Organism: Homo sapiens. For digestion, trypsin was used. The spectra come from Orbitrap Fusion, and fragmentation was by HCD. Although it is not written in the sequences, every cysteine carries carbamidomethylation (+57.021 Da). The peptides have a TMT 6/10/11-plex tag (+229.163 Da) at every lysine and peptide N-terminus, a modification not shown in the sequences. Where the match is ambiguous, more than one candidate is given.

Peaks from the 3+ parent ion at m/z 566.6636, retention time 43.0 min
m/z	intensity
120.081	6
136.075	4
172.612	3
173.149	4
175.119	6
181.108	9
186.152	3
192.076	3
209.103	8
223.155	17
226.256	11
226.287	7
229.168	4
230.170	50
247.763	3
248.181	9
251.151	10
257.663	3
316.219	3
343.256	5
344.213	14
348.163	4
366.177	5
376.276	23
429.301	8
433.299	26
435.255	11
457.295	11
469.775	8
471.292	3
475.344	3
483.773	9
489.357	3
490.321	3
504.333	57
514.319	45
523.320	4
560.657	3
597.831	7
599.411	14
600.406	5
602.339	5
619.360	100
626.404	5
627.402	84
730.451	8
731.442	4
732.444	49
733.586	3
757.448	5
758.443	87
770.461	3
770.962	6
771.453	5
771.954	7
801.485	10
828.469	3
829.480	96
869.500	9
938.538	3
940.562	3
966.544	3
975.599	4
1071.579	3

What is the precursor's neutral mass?
(m/z − 1.00728) × 3 = 1696.969 Da.

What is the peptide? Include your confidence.
NIGIMAHIDAGK
Probability: 0.99

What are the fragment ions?
376.276 → y1
433.299 → y2
504.333 → y3
619.360 → y4
732.444 → y5
869.500 → y6
435.255 → y6^2
1071.579 → y8
344.213 → b1
457.295 → b2
514.319 → b3
627.402 → b4
758.443 → b5
829.480 → b6
966.544 → b7
483.773 → b7^2
597.831 → b9^2
602.339 → y4-17
316.219 → a1
429.301 → a2
599.411 → a4
730.451 → a5
801.485 → a6
938.538 → a7
560.657 → prec-18^3
181.108 → int. AH-28
209.103 → int. AH
223.155 → int. HI-28
251.151 → int. HI
366.177 → int. HID
230.170 → tag ion